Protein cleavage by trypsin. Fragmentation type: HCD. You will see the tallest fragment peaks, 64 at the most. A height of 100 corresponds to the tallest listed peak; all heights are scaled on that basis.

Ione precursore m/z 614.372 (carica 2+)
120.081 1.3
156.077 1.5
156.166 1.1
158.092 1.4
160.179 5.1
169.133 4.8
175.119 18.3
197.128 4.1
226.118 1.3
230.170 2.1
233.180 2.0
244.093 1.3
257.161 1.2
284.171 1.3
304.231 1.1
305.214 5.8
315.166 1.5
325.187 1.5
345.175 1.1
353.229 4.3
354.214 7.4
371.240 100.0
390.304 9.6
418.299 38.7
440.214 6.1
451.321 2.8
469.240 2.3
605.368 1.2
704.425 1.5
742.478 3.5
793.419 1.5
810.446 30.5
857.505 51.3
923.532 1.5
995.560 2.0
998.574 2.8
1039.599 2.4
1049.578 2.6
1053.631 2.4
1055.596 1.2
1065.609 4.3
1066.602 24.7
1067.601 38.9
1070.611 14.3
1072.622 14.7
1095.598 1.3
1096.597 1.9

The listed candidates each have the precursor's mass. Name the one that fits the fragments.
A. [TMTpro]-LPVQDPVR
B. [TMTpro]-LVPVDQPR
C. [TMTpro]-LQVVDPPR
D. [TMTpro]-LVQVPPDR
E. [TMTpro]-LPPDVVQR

A fits best. Looking at matched b and y ions, we get 7 for A, 4 for B, 4 for C, 4 for D and 4 for E.

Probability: 85%
Fragment annotation:
175.119	y1
371.240	y3
810.446	y7
418.299	b1
742.478	b4
857.505	b5
1053.631	b7
158.092	y1-NH3
257.161	y2-NH3
353.229	y3-H2O
354.214	y3-NH3
469.240	y4-NH3
793.419	y7-NH3
390.304	a1
605.368	prec-H2O 2+
169.133	int. PV-CO
197.128	int. PV
244.093	int. QD
325.187	int. PVQ
440.214	int. PVQD
305.214	whole tag